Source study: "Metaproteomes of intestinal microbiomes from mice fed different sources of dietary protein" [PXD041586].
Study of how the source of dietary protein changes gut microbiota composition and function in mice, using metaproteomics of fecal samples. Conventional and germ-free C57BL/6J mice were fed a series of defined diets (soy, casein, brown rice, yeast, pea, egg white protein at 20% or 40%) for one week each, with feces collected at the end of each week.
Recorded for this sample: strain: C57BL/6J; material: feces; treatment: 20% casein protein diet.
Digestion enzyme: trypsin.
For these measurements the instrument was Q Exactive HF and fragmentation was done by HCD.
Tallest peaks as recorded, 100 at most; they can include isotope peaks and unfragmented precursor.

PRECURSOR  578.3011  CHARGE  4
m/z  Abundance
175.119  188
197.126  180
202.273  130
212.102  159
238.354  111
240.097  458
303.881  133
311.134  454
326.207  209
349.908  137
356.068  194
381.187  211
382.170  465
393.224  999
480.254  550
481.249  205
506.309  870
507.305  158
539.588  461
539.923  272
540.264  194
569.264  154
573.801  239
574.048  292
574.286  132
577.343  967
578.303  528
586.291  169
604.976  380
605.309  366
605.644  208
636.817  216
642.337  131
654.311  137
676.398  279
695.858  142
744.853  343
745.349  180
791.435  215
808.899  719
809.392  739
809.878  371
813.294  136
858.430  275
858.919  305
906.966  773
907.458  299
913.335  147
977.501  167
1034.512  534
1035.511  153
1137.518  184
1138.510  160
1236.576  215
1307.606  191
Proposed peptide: QQAAVPVKSETHGGEDVAIFAR (very high)
Chemical formula: C100H160N30O33 | Calculated monoisotopic mass: 2309.1764 Da | Cleavages seen: 14 of 21 | From protein: Alkaline phosphatase (Akp3, F8VQM0)
Peak assignments: 393.224 = y3; 506.309 = y4; 906.966 = y17^2+; 808.899 = y15^2+; 480.254 = b5-18; 1034.512 = y10; 578.303 = parent^4+; 382.170 = b4-17; 240.097 = b2-17; 311.134 = b3-17; 604.976 = y17^3+; 605.309 = y17^3+ isotope; 744.853 = y14^2+; 858.919 = b17-17^2+; 574.048 = parent-17^4+; 676.398 = y6; 858.430 = y16^2+; 573.801 = parent-18^4+; 636.817 = y12^2+; 791.435 = y7; 381.187 = b4-18; 605.644 = y17^3+ 2nd isotope; 481.249 = b5-17; 175.119 = y1; 745.349 = y14^2+ isotope; 197.126 = int. VP; 586.291 = y11^2+; 977.501 = y9; 1035.511 = y10 isotope; 695.858 = b14^2+